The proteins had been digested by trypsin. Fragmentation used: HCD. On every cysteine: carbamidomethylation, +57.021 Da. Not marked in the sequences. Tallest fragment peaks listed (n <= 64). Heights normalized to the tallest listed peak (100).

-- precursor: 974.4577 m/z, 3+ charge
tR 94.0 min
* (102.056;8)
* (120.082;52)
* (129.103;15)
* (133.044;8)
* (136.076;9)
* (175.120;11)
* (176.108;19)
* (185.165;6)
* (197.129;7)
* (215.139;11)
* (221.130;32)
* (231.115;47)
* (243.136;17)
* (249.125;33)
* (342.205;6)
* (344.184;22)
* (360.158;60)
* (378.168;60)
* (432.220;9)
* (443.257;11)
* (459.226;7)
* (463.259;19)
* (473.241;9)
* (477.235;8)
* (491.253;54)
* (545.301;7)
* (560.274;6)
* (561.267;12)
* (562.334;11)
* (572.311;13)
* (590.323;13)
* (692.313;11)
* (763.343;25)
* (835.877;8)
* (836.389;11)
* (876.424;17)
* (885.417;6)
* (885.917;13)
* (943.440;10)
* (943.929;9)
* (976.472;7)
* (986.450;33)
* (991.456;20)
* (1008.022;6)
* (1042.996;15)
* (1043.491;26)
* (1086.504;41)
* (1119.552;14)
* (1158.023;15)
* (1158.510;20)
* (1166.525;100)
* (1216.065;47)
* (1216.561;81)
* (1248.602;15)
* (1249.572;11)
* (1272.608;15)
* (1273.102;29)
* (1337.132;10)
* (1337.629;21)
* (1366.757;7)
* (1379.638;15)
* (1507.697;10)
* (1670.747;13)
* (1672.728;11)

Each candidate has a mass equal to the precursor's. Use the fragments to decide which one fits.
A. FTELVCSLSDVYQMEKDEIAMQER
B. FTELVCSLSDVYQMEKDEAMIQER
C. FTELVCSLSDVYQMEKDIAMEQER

Answer: C
A count of matched b and y ions gives 23 for A, 24 for B and 26 for C.

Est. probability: 0.99
Fragment annotation: y_1 at 175.120 | y_3 at 432.220 | y_4 at 561.267 | y_5 at 692.313 | y_6 at 763.343 | y_7 at 876.424 | y_8 at 991.456 | y_9 at 1119.552 | y_9^2+ at 560.274 | y_10 at 1248.602 | y_11 at 1379.638 | y_12 at 1507.697 | y_13 at 1670.747 | y_13^2+ at 835.877 | y_14^2+ at 885.417 | y_16^2+ at 986.450 | y_17^2+ at 1042.996 | y_18^2+ at 1086.504 | y_19^2+ at 1166.525 | y_20^2+ at 1216.065 | y_21^2+ at 1272.608 | y_22^2+ at 1337.132 | b_2 at 249.125 | b_3 at 378.168 | b_4 at 491.253 | b_5 at 590.323 | y_19-NH3^2+ at 1158.023 | b_2-H2O at 231.115 | b_3-H2O at 360.158 | b_4-H2O at 473.241 | b_5-H2O at 572.311 | a_2 at 221.130 | a_4 at 463.259 | int EL-CO at 215.139 | int EL at 243.136 | int ELV at 342.205 | int TEL at 344.184 | immonium E at 102.056 | immonium F at 120.082 | immonium C(cam) at 133.044 | immonium Y at 136.076 | y_17^2+ 13C at 1043.491 | y_20^2+ 13C at 1216.561 | y_21^2+ 13C at 1273.102 | y_22^2+ 13C at 1337.629